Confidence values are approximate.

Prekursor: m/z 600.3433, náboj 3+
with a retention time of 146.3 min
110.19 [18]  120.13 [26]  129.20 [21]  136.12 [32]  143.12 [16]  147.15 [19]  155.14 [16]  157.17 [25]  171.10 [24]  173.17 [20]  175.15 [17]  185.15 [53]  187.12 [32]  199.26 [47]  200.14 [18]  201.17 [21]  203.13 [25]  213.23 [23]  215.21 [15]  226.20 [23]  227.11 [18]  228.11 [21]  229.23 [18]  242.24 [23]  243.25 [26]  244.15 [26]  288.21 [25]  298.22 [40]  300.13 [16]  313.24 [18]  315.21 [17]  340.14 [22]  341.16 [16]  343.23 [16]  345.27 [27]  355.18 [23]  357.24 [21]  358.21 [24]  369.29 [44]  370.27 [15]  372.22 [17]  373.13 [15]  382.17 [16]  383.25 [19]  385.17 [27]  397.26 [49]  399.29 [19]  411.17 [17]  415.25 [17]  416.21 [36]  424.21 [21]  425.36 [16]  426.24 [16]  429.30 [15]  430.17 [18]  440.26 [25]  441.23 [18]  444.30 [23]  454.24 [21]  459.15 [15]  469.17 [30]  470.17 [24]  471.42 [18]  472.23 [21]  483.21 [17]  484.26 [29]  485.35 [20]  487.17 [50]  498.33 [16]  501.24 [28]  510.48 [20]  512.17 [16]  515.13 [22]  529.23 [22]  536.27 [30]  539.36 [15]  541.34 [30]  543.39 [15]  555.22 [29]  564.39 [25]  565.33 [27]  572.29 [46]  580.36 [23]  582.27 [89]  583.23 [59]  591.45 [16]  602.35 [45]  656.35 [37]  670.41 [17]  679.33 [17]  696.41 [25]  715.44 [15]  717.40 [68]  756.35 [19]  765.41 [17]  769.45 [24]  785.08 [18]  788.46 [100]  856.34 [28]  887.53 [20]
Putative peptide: IALVLGESEVADGTVVVK, 0.99
Modifications: none | Formula: C80H139N19O27 | Precursor error: -0.4 ppm | Explained intensity: 20% | Bonds covered: 11 of 17 | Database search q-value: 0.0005 | Measured neutral mass: 1798.008 Da
Fragment assignments: y1+ = 147.15, a2+ = 157.17, b2+ = 185.15, b3+ = 298.22, y3+ = 345.27, b4+ = 397.26, y4+ = 444.30, y6+ = 602.35, b7+ = 696.41, y7+ = 717.40, b8-H2O+ = 765.41, y8+ = 788.46, y9+ = 887.53

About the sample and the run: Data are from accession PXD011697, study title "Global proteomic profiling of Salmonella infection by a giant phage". Organism: Salmonella phage SPN3US. Digestion was done with trypsin. Run on Orbitrap Fusion Lumos. Fragment tolerance: 0.5 m/z.